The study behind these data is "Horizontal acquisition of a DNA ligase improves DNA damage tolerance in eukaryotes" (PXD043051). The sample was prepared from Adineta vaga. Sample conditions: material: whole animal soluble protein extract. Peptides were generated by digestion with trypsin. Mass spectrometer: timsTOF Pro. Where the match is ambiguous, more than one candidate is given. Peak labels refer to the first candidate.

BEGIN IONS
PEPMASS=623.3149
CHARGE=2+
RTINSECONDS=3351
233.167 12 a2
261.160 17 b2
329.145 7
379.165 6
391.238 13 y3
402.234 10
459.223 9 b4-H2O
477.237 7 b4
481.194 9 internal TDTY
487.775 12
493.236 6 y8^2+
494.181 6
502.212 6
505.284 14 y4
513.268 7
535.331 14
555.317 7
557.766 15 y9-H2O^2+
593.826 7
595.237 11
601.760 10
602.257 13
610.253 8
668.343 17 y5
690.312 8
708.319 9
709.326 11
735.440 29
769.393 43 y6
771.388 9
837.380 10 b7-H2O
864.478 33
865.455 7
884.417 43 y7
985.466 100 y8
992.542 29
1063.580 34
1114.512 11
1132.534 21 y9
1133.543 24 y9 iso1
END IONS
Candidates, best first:
1. IFTDTYNLMK [high, 99%]
Modified residues: none
Chemical formula: C57H88N12O17S
Calculated mass: 1244.6111 Da
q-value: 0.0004
Precursor neutral mass: 1244.615 Da
Stretches of unproven order: L8-K10